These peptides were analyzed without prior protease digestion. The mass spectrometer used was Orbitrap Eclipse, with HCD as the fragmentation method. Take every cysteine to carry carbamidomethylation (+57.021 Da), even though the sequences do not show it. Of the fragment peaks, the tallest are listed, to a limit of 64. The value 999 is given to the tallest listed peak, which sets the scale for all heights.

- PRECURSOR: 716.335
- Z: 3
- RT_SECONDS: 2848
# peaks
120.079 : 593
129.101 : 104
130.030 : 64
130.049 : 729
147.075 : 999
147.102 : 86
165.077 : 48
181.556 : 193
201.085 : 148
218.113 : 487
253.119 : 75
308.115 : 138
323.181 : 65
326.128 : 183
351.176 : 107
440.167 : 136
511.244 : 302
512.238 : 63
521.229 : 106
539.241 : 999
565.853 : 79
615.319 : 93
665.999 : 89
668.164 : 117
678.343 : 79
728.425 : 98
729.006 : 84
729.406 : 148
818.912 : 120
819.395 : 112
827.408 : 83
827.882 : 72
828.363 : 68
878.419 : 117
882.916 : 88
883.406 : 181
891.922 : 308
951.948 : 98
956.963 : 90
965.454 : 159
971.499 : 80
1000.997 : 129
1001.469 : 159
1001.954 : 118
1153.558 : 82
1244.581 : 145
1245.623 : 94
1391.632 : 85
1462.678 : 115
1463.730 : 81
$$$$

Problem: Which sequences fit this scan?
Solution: GMHGGVPGGKQFIENGSEFAQ 0.99

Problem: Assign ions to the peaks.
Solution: immonium F (120.079), y(1)-17 (130.049), y(1) (147.075), y(2)-17 (201.085), y(2) (218.113), b(3)-18 (308.115), b(3) (326.128), int. HGGV (351.176), b(5) (440.167), a(6) (511.244), b(6)-18 (521.229), b(6) (539.241), int. PGGKQF (615.319), b(17)^2 (827.408), b(10) (878.419), y(17)^2 (882.916), b(18)-17^2 (883.406), b(18)^2 (891.922), b(19)^2 (965.454), b(12) (1153.558)

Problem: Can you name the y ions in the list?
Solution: y1, y2 and y17.